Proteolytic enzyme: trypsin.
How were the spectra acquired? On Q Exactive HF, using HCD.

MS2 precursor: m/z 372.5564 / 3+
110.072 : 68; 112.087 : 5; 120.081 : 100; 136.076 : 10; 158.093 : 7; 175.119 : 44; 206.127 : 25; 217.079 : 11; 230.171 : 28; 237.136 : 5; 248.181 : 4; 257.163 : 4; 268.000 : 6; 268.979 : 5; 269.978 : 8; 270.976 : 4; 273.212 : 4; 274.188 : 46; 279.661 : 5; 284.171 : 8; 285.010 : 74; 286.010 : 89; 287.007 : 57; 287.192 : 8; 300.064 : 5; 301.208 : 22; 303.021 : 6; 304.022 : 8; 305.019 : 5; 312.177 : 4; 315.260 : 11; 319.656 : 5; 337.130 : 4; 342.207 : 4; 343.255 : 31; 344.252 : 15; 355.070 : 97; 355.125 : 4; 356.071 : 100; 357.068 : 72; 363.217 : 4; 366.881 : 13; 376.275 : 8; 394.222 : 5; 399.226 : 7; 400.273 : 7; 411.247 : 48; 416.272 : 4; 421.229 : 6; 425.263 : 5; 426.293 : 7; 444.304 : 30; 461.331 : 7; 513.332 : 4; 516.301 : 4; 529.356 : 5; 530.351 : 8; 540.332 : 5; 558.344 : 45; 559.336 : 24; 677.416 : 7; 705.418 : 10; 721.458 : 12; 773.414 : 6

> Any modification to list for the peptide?
Yes, list a TMT 6/10/11-plex tag on the N-terminus.

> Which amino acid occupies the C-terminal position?
Arginine [R].

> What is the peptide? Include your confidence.
[TMT6plex]-LNTFHVR
How sure: strong
Other possibilities: [TMT6plex]-LTNFHVR, very weak
Two adjacent residues could be the other way round.

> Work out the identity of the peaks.
120.081: imm(F)
110.072: imm(H)
411.247: y3
274.188: y2
558.344: b3
175.119: y1
343.255: b1
230.171: cleaved tag
206.127: y3++
366.881: parent-NH3+++
315.260: a1
705.418: b4
530.351: a3
677.416: a4
158.093: y1-NH3
773.414: y6
394.222: y3-NH3
112.087: imm(R-NH3)
540.332: b3-H2O
279.661: y4++
257.163: y2-NH3